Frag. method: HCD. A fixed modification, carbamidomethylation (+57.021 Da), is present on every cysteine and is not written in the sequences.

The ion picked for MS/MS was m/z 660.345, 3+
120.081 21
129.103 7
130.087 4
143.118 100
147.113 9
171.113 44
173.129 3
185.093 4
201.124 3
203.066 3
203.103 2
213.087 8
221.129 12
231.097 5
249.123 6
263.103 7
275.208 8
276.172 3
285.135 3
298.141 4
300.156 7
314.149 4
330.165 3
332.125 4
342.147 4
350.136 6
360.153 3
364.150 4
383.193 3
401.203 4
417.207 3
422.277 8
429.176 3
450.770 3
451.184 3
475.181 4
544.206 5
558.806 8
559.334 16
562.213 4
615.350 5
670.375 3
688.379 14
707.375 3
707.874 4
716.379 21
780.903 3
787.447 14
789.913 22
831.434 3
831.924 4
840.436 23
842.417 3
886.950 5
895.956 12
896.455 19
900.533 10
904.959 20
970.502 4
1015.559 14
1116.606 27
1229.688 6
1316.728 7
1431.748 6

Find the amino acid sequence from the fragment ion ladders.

The precursor is at m/z 660.345, its charge is 3+, and its neutral mass is 1978.013 Da.

y ions read from the C-terminal end; the starting point is water plus a proton (19.018):
y1 147.113: +128.095 = K
y2 275.208: +128.095 = K
y3 422.277: +147.069 = F
y4 559.334: +137.057 = H
y5 688.379: +129.045 = E
y6 787.447: +99.068 = V
y7 900.533: +113.086 = L/I
y8 1015.559: +115.026 = D
y9 1116.606: +101.047 = T
y10 1229.688: +113.082 = L/I
y11 1316.728: +87.040 = S
y12 1431.748: +115.020 = D
Last y ion to MH+: 547.27 = unidentified residues

The b series goes from the N-terminus, and its starting value is a proton (1.007):
b2 171.113: +170.106 = a mass that would fit A + V, or G + L/I
b3 300.156: +129.043 = E
b4 401.203: +101.047 = T

Given the precursor mass, the b ion at 401.203 and the y ion at 1431.748 break bonds that are 147.08 apart: F

Together the steps give [170.106]ETFDSLTDLVEHFKK, with each open stretch written as its mass. I and L are not distinguished.

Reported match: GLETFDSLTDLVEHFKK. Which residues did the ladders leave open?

170.106 = GL (calculated 170.106)
Whole peptide: calculated 1978.005 Da, measured 1978.013.

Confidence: confident, 99%
Fragment ions: y1 at 147.113 | y2 at 275.208 | y3 at 422.277 | y4 at 559.334 | y5 at 688.379 | y6 at 787.447 | y7 at 900.533 | y7++ at 450.770 | y8 at 1015.559 | y9 at 1116.606 | y9++ at 558.806 | y10 at 1229.688 | y10++ at 615.350 | y11 at 1316.728 | y12 at 1431.748 | y12++ at 716.379 | y13++ at 789.913 | y14++ at 840.436 | y15++ at 904.959 | b2 at 171.113 | b3 at 300.156 | b4 at 401.203 | y1-H2O at 129.103 | y1-NH3 at 130.087 | y5-H2O at 670.375 | y12-H2O++ at 707.375 | y13-H2O++ at 780.903 | y14-H2O++ at 831.434 | y14-NH3++ at 831.924 | y15-H2O++ at 895.956 | b4-H2O at 383.193 | a2 at 143.118 | internal SL-CO at 173.129 | internal SL at 201.124 | internal DS at 203.066 | internal ET-CO at 203.103 | internal ET-H2O at 213.087 | internal TF-CO at 221.129 | internal ET at 231.097 | internal TF at 249.123 | internal FD at 263.103 | internal FK at 276.172 | internal HF at 285.135 | internal LTD at 330.165 | internal FDS-H2O at 332.125 | internal FDS at 350.136 | internal TFD at 364.150 | internal TFDS at 451.184 | imm(F) at 120.081 | y12-H2O++ M+1 at 707.874 | y15-H2O++ M+1 at 896.455